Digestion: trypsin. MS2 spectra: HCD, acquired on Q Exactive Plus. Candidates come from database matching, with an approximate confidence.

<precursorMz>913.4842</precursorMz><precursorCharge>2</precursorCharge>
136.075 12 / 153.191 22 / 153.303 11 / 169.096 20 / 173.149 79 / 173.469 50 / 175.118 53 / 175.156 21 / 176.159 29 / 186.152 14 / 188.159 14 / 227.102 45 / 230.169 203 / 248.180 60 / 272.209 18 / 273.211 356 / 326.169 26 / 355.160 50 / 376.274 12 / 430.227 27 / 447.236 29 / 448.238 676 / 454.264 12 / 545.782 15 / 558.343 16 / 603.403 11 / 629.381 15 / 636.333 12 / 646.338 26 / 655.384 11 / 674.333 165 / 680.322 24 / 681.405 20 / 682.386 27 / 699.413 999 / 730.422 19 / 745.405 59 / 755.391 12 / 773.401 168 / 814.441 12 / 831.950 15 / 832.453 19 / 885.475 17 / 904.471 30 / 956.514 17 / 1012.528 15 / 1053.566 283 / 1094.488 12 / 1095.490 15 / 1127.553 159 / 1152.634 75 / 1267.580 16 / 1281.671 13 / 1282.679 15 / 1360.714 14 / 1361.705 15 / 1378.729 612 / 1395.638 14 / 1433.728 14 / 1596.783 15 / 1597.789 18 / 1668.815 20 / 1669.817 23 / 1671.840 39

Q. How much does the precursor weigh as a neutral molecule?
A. The m/z less the proton mass (1.00728), all multiplied by 2, is 1824.954 Da.

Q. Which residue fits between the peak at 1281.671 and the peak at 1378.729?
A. They sit 97.058 apart, and that matches proline (P) (residue mass 97.053).

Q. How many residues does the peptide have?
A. 15 residues in total.

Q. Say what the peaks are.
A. 175.118 = y1+ +R; 699.413 = y7+; 814.441 = y8+ +D; 885.475 = y9+ +A; 956.514 = y10+ +A; 1053.566 = y11+ +P; 1152.634 = y12+ +V; 1281.671 = y13+ +E; 1378.729 = y14+ +P; 448.238 = b1+ +[TMT6plex]-W[Dioxidation]; 674.333 = b3+ +PE; 773.401 = b4+ +V; 1012.528 = b7+ +PAA; 1127.553 = b8+ +D; 681.405 = y7-H2O+; 682.386 = y7-NH3+; 1360.714 = y14-H2O+; 1361.705 = y14-NH3+; 755.391 = b4-H2O+; 646.338 = a3+; 745.405 = a4+; 904.471 = precursor-H2O++; 169.096 = int(PA); 227.102 = int(PE); 326.169 = int(PEV); 355.160 = int(PAAD); 454.264 = int(PALTA); 230.169 = whole tag; 1282.679 = y13+ 13C

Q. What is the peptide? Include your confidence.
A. [TMT6plex]-W[Dioxidation]PEVPAADPALTAAR (very likely)

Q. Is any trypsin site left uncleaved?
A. No, none.